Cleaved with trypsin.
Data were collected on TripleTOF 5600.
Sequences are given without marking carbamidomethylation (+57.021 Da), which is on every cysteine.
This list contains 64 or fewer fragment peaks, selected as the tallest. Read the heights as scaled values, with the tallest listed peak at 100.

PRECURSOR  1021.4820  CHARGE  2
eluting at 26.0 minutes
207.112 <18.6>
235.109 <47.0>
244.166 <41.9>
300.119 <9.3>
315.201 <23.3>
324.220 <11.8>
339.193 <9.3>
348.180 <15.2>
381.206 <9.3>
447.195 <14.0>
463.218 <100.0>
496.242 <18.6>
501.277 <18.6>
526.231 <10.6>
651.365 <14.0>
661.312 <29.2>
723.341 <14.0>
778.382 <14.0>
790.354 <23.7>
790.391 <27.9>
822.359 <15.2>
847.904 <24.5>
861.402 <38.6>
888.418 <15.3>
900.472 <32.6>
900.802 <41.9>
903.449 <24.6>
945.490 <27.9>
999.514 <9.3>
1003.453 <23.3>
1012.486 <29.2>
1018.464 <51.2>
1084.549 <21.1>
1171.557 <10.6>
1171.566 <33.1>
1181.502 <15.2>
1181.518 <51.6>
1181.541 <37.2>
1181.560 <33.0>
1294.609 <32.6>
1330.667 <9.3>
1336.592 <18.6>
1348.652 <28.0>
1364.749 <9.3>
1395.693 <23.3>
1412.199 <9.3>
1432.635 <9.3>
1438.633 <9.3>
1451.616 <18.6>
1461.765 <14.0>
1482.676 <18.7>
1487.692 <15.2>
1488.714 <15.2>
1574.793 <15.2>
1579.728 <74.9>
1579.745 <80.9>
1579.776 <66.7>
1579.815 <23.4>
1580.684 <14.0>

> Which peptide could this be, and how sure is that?
YAIDPSTLYDELCWAPK
Match confidence: 98%

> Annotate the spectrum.
207.112: a2
235.109: b2
244.166: y2
300.119: int(DPS)
315.201: y3
348.180: b3
463.218: b4
501.277: y4
661.312: y5
790.391: y13²⁺
847.904: y14²⁺
861.402: b8
903.449: y7
1012.486: prec-H2O²⁺
1018.464: y8
1181.541: y9
1294.609: y10
1395.693: y11
1482.676: y12
1579.745: y13

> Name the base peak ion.
The annotation at m/z 463.218 is b4, which stands for the first 4 residues (YAID), charge 1+.

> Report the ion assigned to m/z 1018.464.
Ion y8 is the peak at m/z 1018.464: the last 8 residues (DELCWAPK), charge 1+.

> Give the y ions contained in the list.
y2, y3, y4, y5, y7, y8, y9, y10, y11, y12, y13 and y14.